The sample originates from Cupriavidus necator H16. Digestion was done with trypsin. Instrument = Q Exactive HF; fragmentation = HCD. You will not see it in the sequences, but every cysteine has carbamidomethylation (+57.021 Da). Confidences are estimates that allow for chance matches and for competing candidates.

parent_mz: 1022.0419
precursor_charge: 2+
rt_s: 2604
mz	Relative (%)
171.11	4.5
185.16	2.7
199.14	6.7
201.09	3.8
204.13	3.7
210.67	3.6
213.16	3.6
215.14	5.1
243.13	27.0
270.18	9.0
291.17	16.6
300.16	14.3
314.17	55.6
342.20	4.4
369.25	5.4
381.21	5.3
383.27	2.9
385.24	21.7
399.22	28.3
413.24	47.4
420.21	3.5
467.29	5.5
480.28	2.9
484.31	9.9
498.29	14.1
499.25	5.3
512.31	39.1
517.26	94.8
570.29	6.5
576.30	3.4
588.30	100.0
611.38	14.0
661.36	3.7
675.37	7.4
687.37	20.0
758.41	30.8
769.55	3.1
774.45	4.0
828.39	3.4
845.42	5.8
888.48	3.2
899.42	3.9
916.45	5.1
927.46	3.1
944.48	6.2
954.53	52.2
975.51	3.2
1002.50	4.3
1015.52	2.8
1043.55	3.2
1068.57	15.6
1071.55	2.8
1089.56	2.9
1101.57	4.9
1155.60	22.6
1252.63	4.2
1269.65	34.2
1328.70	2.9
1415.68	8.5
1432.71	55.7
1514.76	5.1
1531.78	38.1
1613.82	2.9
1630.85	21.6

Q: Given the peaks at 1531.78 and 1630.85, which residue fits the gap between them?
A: That is a gap of 99.07, so it matches valine (V) (residue mass 99.07).

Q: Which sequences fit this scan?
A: IEAVVVYNSNPVAVAPESGK (confident, 99%)

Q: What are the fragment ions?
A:
- internal AV, 171.11
- internal VV, 199.14
- internal EA, 201.09
- y(2), 204.13
- a(2), 215.14
- b(2), 243.13
- internal AVV, 270.18
- y(3), 291.17
- internal EAV, 300.16
- b(3), 314.17
- internal AVVV, 369.25
- a(4), 385.24
- internal EAVV, 399.22
- b(4), 413.24
- y(4), 420.21
- a(5), 484.31
- y(5)-H2O, 499.25
- b(5), 512.31
- y(5), 517.26
- y(6)-H2O, 570.29
- y(6), 588.30
- b(6), 611.38
- y(7), 687.37
- y(8), 758.41
- b(7), 774.45
- b(8), 888.48
- y(10), 954.53
- b(9), 975.51
- y(11), 1068.57
- b(10)-H2O, 1071.55
- b(10), 1089.56
- y(12), 1155.60
- y(13)-NH3, 1252.63
- y(13), 1269.65
- y(14)-NH3, 1415.68
- y(14), 1432.71
- y(15)-NH3, 1514.76
- y(15), 1531.78
- y(16)-NH3, 1613.82
- y(16), 1630.85

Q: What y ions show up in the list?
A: y2, y3, y4, y5, y6, y7, y8, y10, y11, y12, y13, y14, y15 and y16.